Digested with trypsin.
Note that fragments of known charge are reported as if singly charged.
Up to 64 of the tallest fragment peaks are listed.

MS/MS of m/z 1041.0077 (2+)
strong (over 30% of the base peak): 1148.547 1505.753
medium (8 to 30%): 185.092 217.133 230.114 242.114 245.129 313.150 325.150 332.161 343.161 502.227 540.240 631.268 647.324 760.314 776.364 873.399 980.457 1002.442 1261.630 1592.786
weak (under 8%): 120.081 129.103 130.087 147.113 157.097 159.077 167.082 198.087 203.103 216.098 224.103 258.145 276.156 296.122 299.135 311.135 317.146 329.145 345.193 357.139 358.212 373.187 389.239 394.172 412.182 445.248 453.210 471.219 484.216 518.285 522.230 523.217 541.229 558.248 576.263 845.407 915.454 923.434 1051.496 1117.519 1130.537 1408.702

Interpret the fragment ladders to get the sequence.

Precursor (2+) at m/z 1041.0077: neutral mass 2080.001 Da.

Take water plus a proton (19.018) as the start and read the y series from the C-terminus:
y1 147.113: +128.095 = K
y2 276.156: +129.043 = E
y3 389.239: +113.083 = L/I
y4 518.285: +129.046 = E
y5 647.324: +129.039 = E
y6 776.364: +129.040 = E
y7 923.434: +147.070 = F
y8 980.457: +57.023 = G
y9 1051.496: +71.039 = A
y10 1148.547: +97.051 = P
y11 1261.630: +113.083 = L/I
y12 1408.702: +147.072 = F
y13 1505.753: +97.051 = P
y14 1592.786: +87.033 = S
Going from the last y ion to the whole peptide (MH+): 488.22 = a gap (residues unknown)

b-ion ladder, read starting at the N-terminus, from a single proton (1.007):
b2 159.077: +158.070 = a gap, perhaps A + S, or G + T
b 576.263: +417.186 = a gap (residues unknown)

From b 159.077, y 1592.786 and the neutral mass: 330.15 = a gap (residues unknown)

What the steps support is [158.070 Da][330.15 Da]SPFLPAGFEEELEK; they leave the rest open. Leu and Ile weigh the same, so both are written L.

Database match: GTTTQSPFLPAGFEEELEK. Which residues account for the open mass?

Gap 158.070 -> GT (158.069)
Gap 330.15 -> TTQ (330.154)
Calculated mass 2080.000 Da; observed 2080.001 Da.

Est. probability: 0.99
Identified fragments: imm. F = 120.08; y1-H2O = 129.10; y1-NH3 = 130.09; y1 = 147.11; int SP-CO = 157.10; b2 = 159.08; int SP-H2O = 167.08; int SP = 185.09; int QS-H2O = 198.09; int TT = 203.10; int QS = 216.10; int PF-CO = 217.13; int TQ = 230.11; b3-H2O = 242.11; int PF = 245.13; y2-H2O = 258.15; y2 = 276.16; int TQS-H2O = 299.14; int QSP = 313.15; int TQS = 317.15; int SPF = 332.16; b4-H2O = 343.16; int PFL = 358.21; int PAGF = 373.19; y3 = 389.24; b5-H2O = 471.22; int PAGFE = 502.23; y4 = 518.29; b6-H2O = 558.25; b6 = 576.26; int PAGFEE = 631.27; y5 = 647.32; y6 = 776.36; b9-H2O = 915.45; y7 = 923.43; y8 = 980.46; y9 = 1051.50; y10-H2O = 1130.54; y10 = 1148.55; y11 = 1261.63; y12 = 1408.70; y13 = 1505.75; y14 = 1592.79